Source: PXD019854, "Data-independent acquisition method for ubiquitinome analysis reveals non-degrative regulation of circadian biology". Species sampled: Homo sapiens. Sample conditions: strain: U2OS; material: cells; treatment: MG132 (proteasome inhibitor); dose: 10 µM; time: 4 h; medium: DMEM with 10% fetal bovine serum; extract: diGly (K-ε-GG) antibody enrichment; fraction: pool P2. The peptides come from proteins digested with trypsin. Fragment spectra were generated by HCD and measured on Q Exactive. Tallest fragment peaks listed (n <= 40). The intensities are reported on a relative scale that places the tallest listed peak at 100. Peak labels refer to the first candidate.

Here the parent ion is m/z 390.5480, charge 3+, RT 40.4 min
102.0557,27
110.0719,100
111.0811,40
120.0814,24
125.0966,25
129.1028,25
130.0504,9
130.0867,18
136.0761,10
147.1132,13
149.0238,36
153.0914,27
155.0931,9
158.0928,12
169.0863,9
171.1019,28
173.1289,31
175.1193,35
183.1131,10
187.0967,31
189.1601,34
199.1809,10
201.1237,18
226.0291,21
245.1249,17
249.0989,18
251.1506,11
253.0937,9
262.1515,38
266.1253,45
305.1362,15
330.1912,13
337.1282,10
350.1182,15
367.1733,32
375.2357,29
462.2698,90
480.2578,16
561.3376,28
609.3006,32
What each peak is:
imm H 110.0719
y4+ 462.2698
b2+ 266.1253
y2+ 262.1515
y1+ 175.1193
b5+ 609.3006
b3+ 367.1733
internal-SL-CO 173.1289
y3+ 375.2357
y5+ 561.3376
imm E 102.0557
internal-SL 201.1237
b2-NH3+ 249.0989
y2-NH3+ 245.1249
b4+ 480.2578
y1-NH3+ 158.0928
internal-SL-H2O 183.1131
Sequence: HQTLEVSLSR 99%
Mods: none; Elemental formula: C49H84N16O17; Calculated monoisotopic mass: 1168.6200 Da; Mass error: +1.8 ppm; Explained intensity: 57%; Bond coverage: 8 of 9; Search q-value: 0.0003; Protein: NFATC2-interacting protein (NFATC2IP, Q8NCF5); Location: 358-367; Species: Homo sapiens